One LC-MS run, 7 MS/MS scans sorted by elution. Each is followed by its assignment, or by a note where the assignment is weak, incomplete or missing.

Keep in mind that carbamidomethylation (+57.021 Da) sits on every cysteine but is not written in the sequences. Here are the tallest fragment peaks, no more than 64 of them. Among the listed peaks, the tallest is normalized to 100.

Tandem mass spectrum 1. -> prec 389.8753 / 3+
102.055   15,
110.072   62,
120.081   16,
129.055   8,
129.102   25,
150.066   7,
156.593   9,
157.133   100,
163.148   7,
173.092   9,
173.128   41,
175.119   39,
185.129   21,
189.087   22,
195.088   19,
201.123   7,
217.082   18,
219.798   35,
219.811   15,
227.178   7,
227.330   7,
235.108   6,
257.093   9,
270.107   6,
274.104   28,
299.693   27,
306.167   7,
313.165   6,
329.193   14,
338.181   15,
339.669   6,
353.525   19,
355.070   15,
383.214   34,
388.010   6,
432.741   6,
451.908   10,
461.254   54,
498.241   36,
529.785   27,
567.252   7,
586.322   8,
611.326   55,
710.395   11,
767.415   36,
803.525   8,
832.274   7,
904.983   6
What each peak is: 175.119 -> y1 +R; 156.593 -> y2²⁺ +H; 383.214 -> y3 +A; 498.241 -> y4 +D; 611.326 -> y5 +I; 306.167 -> y5²⁺; 710.395 -> y6 +V; 767.415 -> y7 +G; 185.129 -> b2 +LA; 157.133 -> a2; 189.087 -> int(SE-CO); 217.082 -> int(SE); 274.104 -> int(SEG); 102.055 -> imm. E; 110.072 -> imm. H
Putative peptide: LASEGVIDAHR
Posterior probability: 99%

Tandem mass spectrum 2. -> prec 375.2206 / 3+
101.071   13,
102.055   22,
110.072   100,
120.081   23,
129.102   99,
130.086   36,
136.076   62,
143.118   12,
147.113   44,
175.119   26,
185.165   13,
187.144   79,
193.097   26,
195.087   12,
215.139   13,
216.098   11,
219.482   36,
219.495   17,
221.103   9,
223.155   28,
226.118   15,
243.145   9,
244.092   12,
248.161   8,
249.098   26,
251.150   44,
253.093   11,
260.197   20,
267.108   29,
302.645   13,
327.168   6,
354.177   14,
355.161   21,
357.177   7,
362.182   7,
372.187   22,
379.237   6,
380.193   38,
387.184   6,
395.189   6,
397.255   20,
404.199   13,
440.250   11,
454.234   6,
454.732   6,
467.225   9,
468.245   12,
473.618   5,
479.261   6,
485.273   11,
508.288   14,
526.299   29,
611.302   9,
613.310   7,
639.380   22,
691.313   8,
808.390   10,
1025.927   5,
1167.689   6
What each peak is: 147.113 -> y1 +K; 260.197 -> y2 +L; 397.255 -> y3 +H; 526.299 -> y4 +E; 639.380 -> y5 +I; 243.145 -> b2 +KN; 372.187 -> b3 +E; 485.273 -> b4 +I; 129.102 -> y1-H2O; 130.086 -> y1-NH3; 508.288 -> y4-H2O; 226.118 -> b2-NH3; 354.177 -> b3-H2O; 355.161 -> b3-NH3; 468.245 -> b4-NH3; 357.177 -> int(NEI); 362.182 -> int(IEH-H2O); 380.193 -> int(IEH); 102.055 -> imm. E; 110.072 -> imm. H
Putative peptide: KNEIIEHLK
Posterior probability: 99%

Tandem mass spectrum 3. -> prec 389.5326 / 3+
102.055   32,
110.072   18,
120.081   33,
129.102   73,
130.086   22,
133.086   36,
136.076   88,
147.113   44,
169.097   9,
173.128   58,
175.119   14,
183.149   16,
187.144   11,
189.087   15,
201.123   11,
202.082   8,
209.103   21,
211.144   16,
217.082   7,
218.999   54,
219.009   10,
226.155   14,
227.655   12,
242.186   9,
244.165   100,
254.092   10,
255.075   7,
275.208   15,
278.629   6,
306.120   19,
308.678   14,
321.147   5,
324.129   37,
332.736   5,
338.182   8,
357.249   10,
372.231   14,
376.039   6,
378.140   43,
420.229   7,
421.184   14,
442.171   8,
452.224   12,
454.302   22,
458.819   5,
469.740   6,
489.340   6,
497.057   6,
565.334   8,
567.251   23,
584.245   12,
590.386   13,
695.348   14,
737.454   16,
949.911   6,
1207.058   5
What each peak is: 147.113 -> y1 +K; 244.165 -> y2 +P; 357.249 -> y3 +L; 454.302 -> y4 +P; 227.655 -> y4²⁺; 209.103 -> b2 +AH; 324.129 -> b3 +D; 421.184 -> b4 +P; 584.245 -> b5 +Y; 129.102 -> y1-H2O; 130.086 -> y1-NH3; 226.155 -> y2-H2O; 565.334 -> y5-H2O; 306.120 -> b3-H2O; 102.055 -> imm. E; 110.072 -> imm. H; 136.076 -> imm. Y
Putative peptide: AHDPYEPLPK
Posterior probability: 99%

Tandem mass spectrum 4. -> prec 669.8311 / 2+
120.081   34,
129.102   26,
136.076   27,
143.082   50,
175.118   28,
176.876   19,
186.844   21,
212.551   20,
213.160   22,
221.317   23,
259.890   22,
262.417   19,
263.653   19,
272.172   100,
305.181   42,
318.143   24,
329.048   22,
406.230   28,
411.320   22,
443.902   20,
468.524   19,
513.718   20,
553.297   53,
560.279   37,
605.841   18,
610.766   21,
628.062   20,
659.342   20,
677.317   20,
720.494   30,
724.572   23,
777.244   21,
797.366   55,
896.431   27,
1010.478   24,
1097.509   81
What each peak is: 305.181 -> y3 +TGK; 406.230 -> y4 +T; 553.297 -> y5 +F; 797.366 -> y7 +ED; 896.431 -> y8 +V; 1010.478 -> y9 +N; 1097.509 -> y10 +S; 143.082 -> b2 +AA; 129.102 -> y1-H2O; 120.081 -> imm. F
Putative peptide: AAVSNVEDFTTGK
Posterior probability: 99%

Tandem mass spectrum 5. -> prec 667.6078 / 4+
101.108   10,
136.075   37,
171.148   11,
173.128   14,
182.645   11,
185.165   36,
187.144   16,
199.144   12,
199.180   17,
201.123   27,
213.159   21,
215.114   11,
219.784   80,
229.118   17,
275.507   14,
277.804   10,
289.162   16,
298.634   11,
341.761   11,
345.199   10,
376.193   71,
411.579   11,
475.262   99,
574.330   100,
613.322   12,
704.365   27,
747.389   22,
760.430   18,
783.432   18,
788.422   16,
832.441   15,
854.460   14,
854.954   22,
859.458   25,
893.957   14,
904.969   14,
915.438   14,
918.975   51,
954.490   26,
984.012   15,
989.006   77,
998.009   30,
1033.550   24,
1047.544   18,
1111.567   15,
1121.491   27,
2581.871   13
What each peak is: 289.162 -> y3 +GGR; 376.193 -> y4 +S; 475.262 -> y5 +V; 574.330 -> y6 +V; 760.430 -> y8 +SV; 201.123 -> b2 +VT; 783.432 -> b7; 1111.567 -> b11; 747.389 -> b14²⁺ +RPE; 854.460 -> b16²⁺ +LT; 918.975 -> b17²⁺ +E; 954.490 -> b18²⁺ +A; 998.009 -> b19²⁺ +S; 1047.544 -> b20²⁺ +V; 215.114 -> y2-NH3; 989.006 -> b19-H2O²⁺; 173.128 -> a2; 171.148 -> int(VV-CO); 185.165 -> int(IV-CO); 199.144 -> int(VV); 213.159 -> int(IV); 854.954 -> b16²⁺ iso1
Putative peptide: VTSREPIVGGDRPELTEASVVVSGGR
Posterior probability: 90%

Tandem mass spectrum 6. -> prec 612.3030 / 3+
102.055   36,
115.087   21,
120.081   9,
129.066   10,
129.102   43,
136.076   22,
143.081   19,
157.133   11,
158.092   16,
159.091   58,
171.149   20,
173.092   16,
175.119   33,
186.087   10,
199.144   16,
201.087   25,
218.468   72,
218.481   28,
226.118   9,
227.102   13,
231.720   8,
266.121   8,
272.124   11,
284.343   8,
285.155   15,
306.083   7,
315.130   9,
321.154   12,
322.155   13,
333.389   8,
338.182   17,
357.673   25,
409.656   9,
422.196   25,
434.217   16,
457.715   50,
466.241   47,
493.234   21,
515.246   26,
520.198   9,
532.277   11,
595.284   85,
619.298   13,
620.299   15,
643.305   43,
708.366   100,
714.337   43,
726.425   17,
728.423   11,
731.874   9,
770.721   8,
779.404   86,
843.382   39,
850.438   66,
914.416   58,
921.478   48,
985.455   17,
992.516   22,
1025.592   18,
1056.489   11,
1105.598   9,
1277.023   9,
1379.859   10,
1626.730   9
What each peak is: 175.119 -> y1 +R; 338.182 -> y2 +Y; 466.241 -> y3 +Q; 595.284 -> y4 +E; 708.366 -> y5 +L; 779.404 -> y6 +A; 850.438 -> y7 +A; 921.478 -> y8 +A; 992.516 -> y9 +A; 515.246 -> b5; 643.305 -> b6 +Q; 322.155 -> b6²⁺; 714.337 -> b7 +A; 357.673 -> b7²⁺; 843.382 -> b8 +E; 422.196 -> b8²⁺; 914.416 -> b9 +A; 457.715 -> b9²⁺; 985.455 -> b10 +A; 493.234 -> b10²⁺; 1056.489 -> b11 +A; 158.092 -> y1-NH3; 321.154 -> y2-NH3; 115.087 -> int(AA-CO); 143.081 -> int(AA); 173.092 -> int(AE-CO); 201.087 -> int(AE); 272.124 -> int(AEA); 285.155 -> int(AAAA); 315.130 -> int(DAQ); 102.055 -> imm. E; 136.076 -> imm. Y
Putative peptide: KAEDAQAEAAAALEQYR
Posterior probability: 99%

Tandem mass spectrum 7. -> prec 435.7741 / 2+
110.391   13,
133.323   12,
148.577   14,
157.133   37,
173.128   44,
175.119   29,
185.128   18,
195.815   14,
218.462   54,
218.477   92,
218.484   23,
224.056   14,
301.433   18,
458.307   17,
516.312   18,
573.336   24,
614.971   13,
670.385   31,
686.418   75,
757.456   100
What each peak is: 175.119 -> y1 +R; 458.307 -> y4 +AVL; 686.418 -> y6 +VE; 757.456 -> y7 +A; 185.128 -> b2 +LA; 157.133 -> a2
Putative peptide: LAVEAVLR
Posterior probability: 70%
Other possibilities: LALGDLLR (prob. 10%)
Another sequence also explains some of the peaks.

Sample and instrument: Proteolysis: trypsin. Run on Q Exactive, fragmented with HCD.